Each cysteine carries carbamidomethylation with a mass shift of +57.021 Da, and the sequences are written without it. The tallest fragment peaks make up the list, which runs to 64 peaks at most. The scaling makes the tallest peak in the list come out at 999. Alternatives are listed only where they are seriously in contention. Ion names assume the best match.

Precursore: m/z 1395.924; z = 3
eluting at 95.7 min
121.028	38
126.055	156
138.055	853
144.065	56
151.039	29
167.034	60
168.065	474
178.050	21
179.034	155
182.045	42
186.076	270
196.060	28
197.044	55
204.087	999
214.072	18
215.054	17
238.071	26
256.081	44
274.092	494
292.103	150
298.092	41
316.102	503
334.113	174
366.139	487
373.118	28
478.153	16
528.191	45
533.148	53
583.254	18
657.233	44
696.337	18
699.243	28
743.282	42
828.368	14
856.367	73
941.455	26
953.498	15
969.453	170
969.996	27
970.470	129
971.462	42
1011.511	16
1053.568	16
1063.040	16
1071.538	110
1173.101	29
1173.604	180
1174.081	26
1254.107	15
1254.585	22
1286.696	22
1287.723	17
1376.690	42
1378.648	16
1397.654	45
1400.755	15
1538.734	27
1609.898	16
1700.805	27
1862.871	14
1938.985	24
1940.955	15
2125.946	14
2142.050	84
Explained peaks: HexNAc fragment oxonium 138.055 | HexNAc fragment oxonium 144.065 | HexNAc-2H2O oxonium 168.065 | HexNAc-H2O oxonium 186.076 | HexNAc oxonium 204.087 | NeuAc-H2O oxonium 274.092 | NeuAc oxonium 292.103 | HexHexNAc oxonium 366.139 | b_3 373.118 | Hex2HexNAc oxonium 528.191 | b_4 533.148 | internal PDCPI 583.254 | HexHexNAcNeuAc oxonium 657.233 | internal PDCPIL 696.337 | b_6 743.282 | a_7 828.368 | b_7 856.367 | a_8 941.455 | y_9-NH3 953.498 | b_8 969.453 | Y0++ 969.996 | Y1++ 1071.538 | Y3++ 1254.107 | Y0 1938.985 | Y1 2142.050
Leading candidate: CPDCPILIPLN(+2245.80)NTNGLK picked at isotope +1 (90%)
Modifications: an N-glycan of composition HexNAc5Hex4NeuAc2 on N11
Elemental formula: C169H278N30O87S2
Monoisotopic mass: 4183.7693 Da
Matched intensity: 68%
Bonds covered: 5 of 16
Taxon: Dicentrarchus labrax

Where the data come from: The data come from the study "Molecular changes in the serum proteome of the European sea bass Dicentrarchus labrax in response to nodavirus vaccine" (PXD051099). The biological material was derived from Dicentrarchus labrax. Recorded for this sample: material: blood serum. The peptides result from digestion with trypsin. Instrument = Orbitrap Exploris 480.